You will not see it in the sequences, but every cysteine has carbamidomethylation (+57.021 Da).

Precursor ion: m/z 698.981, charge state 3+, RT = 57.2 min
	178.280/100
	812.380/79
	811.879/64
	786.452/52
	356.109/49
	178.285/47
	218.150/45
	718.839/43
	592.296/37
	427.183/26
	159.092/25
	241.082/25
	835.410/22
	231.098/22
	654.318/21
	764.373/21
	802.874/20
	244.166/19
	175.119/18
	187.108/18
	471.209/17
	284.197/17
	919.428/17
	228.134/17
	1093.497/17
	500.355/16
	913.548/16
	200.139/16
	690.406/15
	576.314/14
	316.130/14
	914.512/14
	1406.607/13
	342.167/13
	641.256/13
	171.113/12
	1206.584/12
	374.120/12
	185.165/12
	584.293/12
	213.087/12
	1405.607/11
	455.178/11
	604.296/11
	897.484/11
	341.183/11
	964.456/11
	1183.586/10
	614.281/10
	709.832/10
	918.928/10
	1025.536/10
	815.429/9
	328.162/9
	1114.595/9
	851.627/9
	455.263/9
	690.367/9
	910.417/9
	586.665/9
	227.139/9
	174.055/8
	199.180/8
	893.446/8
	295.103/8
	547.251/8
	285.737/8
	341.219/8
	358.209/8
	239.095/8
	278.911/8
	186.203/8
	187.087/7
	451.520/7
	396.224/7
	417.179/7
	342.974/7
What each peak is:
218.150: y2 +AK
576.314: y5 +SRD
764.373: y7 +GM
835.410: y8 +A
964.456: y9 +E
1093.497: y10 +E
547.251: y10(2+)
1206.584: y11 +L
654.318: y12(2+) +T
718.839: y13(2+) +E
811.879: y14(2+) +W
918.928: y16(2+) +DV
374.120: b3 +EED
200.139: y2-H2O
709.832: y13-H2O(2+)
802.874: y14-H2O(2+)
910.417: y16-NH3(2+)
241.082: b2-H2O
356.109: b3-H2O
455.178: b4-H2O
641.256: b5-H2O
231.098: a2
417.179: int. WET
159.092: immonium W
812.380: y14(2+) M+1
919.428: y16(2+) M+1
Match: EEDVWETLEEAGMSRDAK (0.99)
PTMs: none
Monoisotopic mass: 2093.9212 Da
Measured neutral mass: 2093.921 Da

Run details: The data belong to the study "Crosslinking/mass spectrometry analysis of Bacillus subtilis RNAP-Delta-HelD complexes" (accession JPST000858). Conditions of this sample: organism: Bacillus subtilis; material: purified RNA polymerase complex; genotype: RNAP from helD and rpoE (delta) deletion strain; treatment: none (RNAP alone); extract: SEC-enriched crosslinked peptides; fraction: SEC fraction 9. The peptides come from proteins digested with trypsin. What were the spectra measured on? Orbitrap Fusion Lumos.